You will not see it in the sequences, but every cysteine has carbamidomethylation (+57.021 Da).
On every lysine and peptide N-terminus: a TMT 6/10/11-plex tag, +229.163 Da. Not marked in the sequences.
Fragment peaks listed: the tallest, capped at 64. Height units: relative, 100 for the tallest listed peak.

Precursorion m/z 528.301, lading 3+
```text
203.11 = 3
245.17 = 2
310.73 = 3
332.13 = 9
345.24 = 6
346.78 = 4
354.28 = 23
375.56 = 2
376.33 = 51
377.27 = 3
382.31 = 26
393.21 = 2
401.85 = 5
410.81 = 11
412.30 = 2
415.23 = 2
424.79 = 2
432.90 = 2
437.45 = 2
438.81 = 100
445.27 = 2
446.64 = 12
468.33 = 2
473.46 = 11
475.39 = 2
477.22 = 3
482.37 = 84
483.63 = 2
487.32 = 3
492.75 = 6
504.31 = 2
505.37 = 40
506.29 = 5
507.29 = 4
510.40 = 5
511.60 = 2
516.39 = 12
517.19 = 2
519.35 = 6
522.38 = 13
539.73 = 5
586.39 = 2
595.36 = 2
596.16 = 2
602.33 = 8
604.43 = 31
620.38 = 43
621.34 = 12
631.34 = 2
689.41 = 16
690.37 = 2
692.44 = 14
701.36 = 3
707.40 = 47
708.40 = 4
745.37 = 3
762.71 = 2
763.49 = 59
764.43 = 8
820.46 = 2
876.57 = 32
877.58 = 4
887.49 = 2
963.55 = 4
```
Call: PFFAAISDEK 0.99
Monoisotopic mass: 1581.8808 Da; Bonds covered: 6 of 9; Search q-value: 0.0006; Protein's organism: Homo sapiens
Assigned peaks: 438.81 b6++, 763.49 b5, 376.33 y1, 707.40 y4, 620.38 y3, 505.37 y2, 876.57 b6, 604.43 b9++, 382.31 b5++, 354.28 y4++, 689.41 y4-H2O, 692.44 b4, 522.38 precursor-H2O+++, 446.64 y6++, 410.81 y5++, 473.46 b7-H2O++ or y7-NH3++, 602.33 y3-H2O, 764.43 b5 iso1, 506.29 y2 iso1, 877.58 b6 iso1, 963.55 b7, 708.40 y4 iso1, 377.27 y1 iso1, 487.32 y2-H2O, 310.73 y3++, 820.46 y5, 595.36 b9-H2O++, 690.37 y4-H2O iso1

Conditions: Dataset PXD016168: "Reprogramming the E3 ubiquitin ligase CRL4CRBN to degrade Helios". Sample from Homo sapiens. Proteolysis was carried out with trypsin. Data were collected with CID fragmentation on Orbitrap Fusion Lumos. MS2 resolution: low (0.5 m/z tolerance).